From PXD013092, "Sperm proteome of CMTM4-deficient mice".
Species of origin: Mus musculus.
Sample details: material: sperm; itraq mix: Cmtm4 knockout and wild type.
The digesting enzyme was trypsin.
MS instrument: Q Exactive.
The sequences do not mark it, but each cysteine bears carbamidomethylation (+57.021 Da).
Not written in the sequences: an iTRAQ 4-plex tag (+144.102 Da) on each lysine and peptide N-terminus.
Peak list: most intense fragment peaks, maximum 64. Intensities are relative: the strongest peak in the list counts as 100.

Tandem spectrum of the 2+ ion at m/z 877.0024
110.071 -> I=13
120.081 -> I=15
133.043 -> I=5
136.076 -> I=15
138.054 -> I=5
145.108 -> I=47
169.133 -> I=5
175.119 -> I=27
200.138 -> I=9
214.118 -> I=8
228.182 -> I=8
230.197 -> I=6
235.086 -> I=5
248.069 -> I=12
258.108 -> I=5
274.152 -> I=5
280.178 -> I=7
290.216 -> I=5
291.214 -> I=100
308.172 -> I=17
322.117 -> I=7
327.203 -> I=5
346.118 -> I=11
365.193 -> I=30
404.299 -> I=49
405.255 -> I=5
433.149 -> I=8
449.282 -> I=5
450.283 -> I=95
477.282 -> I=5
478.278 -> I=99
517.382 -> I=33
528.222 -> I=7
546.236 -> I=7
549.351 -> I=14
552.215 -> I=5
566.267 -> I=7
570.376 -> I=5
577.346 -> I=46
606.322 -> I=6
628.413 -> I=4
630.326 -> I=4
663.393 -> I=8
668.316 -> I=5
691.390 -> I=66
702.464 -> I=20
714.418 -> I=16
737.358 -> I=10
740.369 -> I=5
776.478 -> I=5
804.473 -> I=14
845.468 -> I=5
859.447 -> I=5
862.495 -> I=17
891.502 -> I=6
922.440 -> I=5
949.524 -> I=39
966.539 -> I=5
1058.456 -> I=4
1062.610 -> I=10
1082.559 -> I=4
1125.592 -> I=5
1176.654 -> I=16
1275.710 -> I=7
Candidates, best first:
#1 YGLVNISCGQLLK: near certain
Bond coverage: 11 of 12
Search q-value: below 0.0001
From protein: Adenylate kinase 8 (Ak8, Q32M07)
Location: 292-304
Protein's organism: Mus musculus
Measured neutral mass: 1751.990 Da
Stretches of unproven order: G9-Q10
Peak assignments:
m/z 133.043: imm C(cam)
m/z 136.076: imm Y
m/z 145.108: whole tag
m/z 214.118: internal VN
m/z 248.069: internal SC
m/z 280.178: a1
m/z 291.214: y1
m/z 308.172: b1
m/z 327.203: internal LVN
m/z 346.118: internal CGQ
m/z 365.193: b2
m/z 404.299: y2
m/z 433.149: internal SCGQ
m/z 450.283: a3
m/z 478.278: b3
m/z 517.382: y3
m/z 549.351: a4
m/z 577.346: b4
m/z 628.413: y4-NH3
m/z 663.393: a5
m/z 691.390: b5
m/z 702.464: y5
m/z 714.418: y12-H2O^2
m/z 776.478: a6
m/z 804.473: b6
m/z 845.468: y6-NH3
m/z 862.495: y6
m/z 891.502: b7
m/z 949.524: y7
m/z 1062.610: y8
m/z 1176.654: y9
m/z 1275.710: y10